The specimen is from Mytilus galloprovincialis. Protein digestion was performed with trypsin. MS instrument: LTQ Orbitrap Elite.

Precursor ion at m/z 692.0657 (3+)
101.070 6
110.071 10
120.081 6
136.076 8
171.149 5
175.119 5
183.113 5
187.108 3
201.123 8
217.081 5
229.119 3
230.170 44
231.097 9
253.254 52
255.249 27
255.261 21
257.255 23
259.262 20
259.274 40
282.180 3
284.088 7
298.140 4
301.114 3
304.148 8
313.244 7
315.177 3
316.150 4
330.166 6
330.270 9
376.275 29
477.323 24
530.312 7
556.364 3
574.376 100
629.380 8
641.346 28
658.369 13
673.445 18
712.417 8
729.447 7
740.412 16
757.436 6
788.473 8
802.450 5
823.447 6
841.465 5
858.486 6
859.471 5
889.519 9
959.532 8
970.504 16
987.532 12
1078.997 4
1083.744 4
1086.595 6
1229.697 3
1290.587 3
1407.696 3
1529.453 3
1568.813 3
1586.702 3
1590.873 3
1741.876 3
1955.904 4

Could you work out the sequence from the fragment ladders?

The 3+ precursor at m/z 692.0657 corresponds to a neutral mass of 2073.175 Da.

Here is the y series, read from the C-terminus and starting from water plus a proton (19.018):
y1 376.275: +357.257 = K(+229.16)
y2 477.323: +101.048 = T
y3 574.376: +97.053 = P
y4 673.445: +99.069 = V
y5 788.473: +115.028 = D
y6 889.519: +101.046 = T
What is left from the last y ion to MH+: 1184.66 = a gap (residues unknown)

b ions: N-terminus first, starting mass one proton (1.007):
b(n) 301.114: +300.107 = a mass that would fit H + Y, or N + W
b(n) 658.369: +357.255 = K(+229.16)
b(n) 757.436: +99.067 = V
b(n) 858.486: +101.050 = T
b(n) 987.532: +129.046 = E
b(n) 1086.595: +99.063 = V

From b 1086.595, y 889.519 and the neutral mass: 99.08 = V

These singly charged ions give only part of the sequence: [300.107]K(tmt)VTEVVTDVPTK(tmt).

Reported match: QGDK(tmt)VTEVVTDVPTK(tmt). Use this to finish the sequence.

QGD accounts for the 300.107 gap (calc. 300.107).
Total: 2073.172 Da calculated, 2073.175 Da from the precursor.

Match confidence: 99%
Interpreted peaks: 574.376: y3, 230.170: tag ion, 376.275: y1, 641.346: b4-NH3, 477.323: y2, 673.445: y4, 740.412: b5-NH3, 970.504: b7-NH3, 658.369: b4, 987.532: b7, 231.097: int(TE), 889.519: y6, 629.380: int(GDK(tmt)V), 201.123: int(VT), 788.473: y5, 959.532: a7, 729.447: a5, 530.312: int(GDK(tmt)), 284.088: b3-NH3, 757.436: b5, 101.070: a1, 330.166: int(VTE), 1086.595: b8, 858.486: b6, 841.465: b6-NH3, 217.081: int(TD), 183.113: int(VT-H2O), 316.150: int(VTD), 298.140: int(VTD-H2O), 301.114: b3, 229.119: int(EV), 556.364: y3-H2O